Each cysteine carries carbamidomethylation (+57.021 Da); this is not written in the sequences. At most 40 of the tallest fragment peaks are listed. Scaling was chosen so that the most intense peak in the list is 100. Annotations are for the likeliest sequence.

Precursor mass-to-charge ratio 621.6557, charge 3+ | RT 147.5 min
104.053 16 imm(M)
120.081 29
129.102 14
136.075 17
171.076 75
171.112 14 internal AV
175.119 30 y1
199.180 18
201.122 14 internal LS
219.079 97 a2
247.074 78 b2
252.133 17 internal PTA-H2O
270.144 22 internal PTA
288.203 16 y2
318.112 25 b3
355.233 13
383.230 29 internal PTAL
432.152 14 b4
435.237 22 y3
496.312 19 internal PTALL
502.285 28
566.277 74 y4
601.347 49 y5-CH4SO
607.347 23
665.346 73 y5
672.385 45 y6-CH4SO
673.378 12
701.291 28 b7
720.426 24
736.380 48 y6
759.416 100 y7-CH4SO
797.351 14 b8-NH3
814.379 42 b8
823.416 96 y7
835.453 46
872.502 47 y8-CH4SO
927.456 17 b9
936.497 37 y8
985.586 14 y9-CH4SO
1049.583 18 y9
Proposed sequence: DMANPTALLLSAVMM[+15.9949]LR
Match confidence: fairly high, 95%
Modifications: oxidation on M15
Formula: C79H139N21O24S3
Precursor error: -0.6 ppm
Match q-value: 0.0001
Species: Mus musculus
Observed mass: 1861.945 Da

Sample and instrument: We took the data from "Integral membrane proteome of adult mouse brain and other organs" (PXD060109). Sampled organism(s): Mus musculus. Recorded for this sample: genotype: wild type; material: skeletal muscle; extract: integral membrane fraction (carbonate-extracted); time: adult. Proteins were cut into peptides with trypsin.